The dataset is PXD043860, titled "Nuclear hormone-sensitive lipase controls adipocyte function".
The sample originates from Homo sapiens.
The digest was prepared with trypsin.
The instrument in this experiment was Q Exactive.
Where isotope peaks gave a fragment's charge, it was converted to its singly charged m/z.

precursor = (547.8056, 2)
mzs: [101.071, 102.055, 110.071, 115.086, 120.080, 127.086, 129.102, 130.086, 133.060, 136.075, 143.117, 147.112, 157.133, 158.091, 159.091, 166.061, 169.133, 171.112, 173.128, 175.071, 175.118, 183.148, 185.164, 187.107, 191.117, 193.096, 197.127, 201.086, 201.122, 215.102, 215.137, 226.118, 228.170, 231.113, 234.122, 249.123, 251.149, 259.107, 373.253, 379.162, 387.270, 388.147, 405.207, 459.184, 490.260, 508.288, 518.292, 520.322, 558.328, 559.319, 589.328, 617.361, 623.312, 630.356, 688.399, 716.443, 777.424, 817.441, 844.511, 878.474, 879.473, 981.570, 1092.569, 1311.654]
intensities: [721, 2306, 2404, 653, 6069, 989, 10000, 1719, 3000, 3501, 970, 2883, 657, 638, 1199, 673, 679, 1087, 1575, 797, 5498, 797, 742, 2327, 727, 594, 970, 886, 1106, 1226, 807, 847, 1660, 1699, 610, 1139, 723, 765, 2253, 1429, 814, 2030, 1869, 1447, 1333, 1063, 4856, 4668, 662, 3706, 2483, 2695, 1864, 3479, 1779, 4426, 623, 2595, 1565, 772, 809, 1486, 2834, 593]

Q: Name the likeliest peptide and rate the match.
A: VKC(triox)PVFVVR [0.90]

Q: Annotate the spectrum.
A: 120.080 [imm(F)]; 158.091 [y1-NH3]; 175.118 [y1]; 228.170 [b2]; 373.253 [y3]; 379.162 [b3]; 459.184 [b4-NH3]; 520.322 [y4]; 716.443 [y6]

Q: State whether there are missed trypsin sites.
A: It contains 1, located after K2.

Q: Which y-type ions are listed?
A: y1, y3, y4 and y6.

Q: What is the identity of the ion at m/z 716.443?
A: Identity of m/z 716.443: y6 - the last 6 residues (PVFVVR), charge 1+.

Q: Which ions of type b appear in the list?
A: b2 and b3.